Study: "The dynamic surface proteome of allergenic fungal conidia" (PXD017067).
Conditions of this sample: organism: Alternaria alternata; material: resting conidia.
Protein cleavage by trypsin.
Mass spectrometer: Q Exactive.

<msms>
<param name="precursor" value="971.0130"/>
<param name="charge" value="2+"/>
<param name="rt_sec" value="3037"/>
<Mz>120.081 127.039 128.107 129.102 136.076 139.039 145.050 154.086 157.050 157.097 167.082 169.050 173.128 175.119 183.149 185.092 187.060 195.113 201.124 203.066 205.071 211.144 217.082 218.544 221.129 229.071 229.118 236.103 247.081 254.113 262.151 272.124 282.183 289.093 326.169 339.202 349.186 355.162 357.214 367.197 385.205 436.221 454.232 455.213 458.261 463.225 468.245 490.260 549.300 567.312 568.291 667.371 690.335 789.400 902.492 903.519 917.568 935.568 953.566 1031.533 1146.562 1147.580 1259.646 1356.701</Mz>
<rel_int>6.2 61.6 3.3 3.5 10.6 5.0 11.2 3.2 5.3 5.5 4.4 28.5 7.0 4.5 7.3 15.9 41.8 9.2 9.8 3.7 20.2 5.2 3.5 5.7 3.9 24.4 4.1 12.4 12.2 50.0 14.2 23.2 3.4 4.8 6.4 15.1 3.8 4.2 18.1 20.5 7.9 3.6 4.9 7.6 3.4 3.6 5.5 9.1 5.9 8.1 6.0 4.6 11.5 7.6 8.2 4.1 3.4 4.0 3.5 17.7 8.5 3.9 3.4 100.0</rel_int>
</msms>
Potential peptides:
#1 VTPSSIPIDELVAEVESR, probability 99%
Modified residues: none
Calculated monoisotopic mass: 1940.0102 Da
Precursor mass error: +0.6 ppm
Backbone bonds with an ion: 12 of 17
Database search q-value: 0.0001
Protein match: Clathrin heavy chain (AA0117_g6083, A0A177DR56)
Protein positions: 846-863
Termini: one end was not made by the enzyme
Order not shown by the fragments: V1-T2, P3-S4, S5-I6, A13-E14, V15-E16
Fragment matches:
| m/z | ion |
|---|---|
| 173.128 | a2 |
| 175.119 | y1 |
| 201.124 | b2 |
| 254.113 | internal-PSS-H2O |
| 262.151 | y2 |
| 272.124 | internal-PSS |
| 326.169 | internal-PID |
| 357.214 | a4 |
| 367.197 | b4-H2O |
| 385.205 | b4 |
| 454.232 | b5-H2O |
| 455.213 | internal-PIDE |
| 490.260 | y4 |
| 567.312 | b6-H2O |
| 690.335 | y6 |
| 789.400 | y7 |
| 902.492 | y8 |
| 1031.533 | y9 |
| 1146.562 | y10 |
| 1259.646 | y11 |
| 1356.701 | y12 |